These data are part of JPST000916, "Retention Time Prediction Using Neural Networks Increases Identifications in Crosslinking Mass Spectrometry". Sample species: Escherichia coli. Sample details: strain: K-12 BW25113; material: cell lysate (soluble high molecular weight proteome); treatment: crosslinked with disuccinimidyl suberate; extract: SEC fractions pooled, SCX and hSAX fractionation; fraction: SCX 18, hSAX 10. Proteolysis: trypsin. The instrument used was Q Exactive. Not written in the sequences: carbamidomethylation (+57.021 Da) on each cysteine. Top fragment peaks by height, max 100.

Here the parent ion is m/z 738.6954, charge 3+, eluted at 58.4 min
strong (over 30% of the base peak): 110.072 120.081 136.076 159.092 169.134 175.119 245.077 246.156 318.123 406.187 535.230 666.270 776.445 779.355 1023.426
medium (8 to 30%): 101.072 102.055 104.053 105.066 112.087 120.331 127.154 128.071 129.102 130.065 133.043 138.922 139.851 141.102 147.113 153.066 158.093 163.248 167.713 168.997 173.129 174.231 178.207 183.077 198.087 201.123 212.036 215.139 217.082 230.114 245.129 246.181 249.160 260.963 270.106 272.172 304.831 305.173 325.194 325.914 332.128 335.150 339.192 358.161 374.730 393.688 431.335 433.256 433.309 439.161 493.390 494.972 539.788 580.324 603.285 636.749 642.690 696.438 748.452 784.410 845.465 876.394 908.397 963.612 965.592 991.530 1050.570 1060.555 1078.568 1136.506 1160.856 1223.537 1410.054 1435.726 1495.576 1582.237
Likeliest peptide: IYRFPVSQSIDELMEACR (99%)
Modified residues: only the fixed ones
Formula: C96H152N26O30S2
Calculated mass: 2213.0609 Da
Precursor error: +1.6 ppm
Matched intensity: 59%
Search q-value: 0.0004
Source protein: Branched-chain-amino-acid aminotransferase (ilvE, P0AB82)
Taxon: Escherichia coli
Observed mass: 2213.064 Da
Fragment annotation: 1023.426 = y8; 666.270 = y5; 175.119 = y1; 120.081 = imm F; 136.076 = imm Y; 406.187 = y3; 535.230 = y4; 776.445 = b6; 779.355 = y6; 318.123 = y2-17; 245.077 = internal DE; 748.452 = a6; 112.087 = imm R-17; 908.397 = y7; 433.256 = b3; 173.129 = internal SI-28; 539.788 = b9^2; 358.161 = internal IDE; 580.324 = b4; 158.093 = y1-17; 1060.555 = b9-18; 104.053 = imm M; 1136.506 = y9; 1078.568 = b9; 1223.537 = y10; 201.123 = internal SI; 1050.570 = a9; 339.192 = b5^2; 249.160 = a2; 1435.726 = b12; 335.150 = y2; 217.082 = internal DE-28; 845.465 = b7-18; 332.128 = internal MEA; 101.072 = imm Q; 991.530 = b8; 102.055 = imm E; 133.043 = imm C(cam); 245.129 = internal FP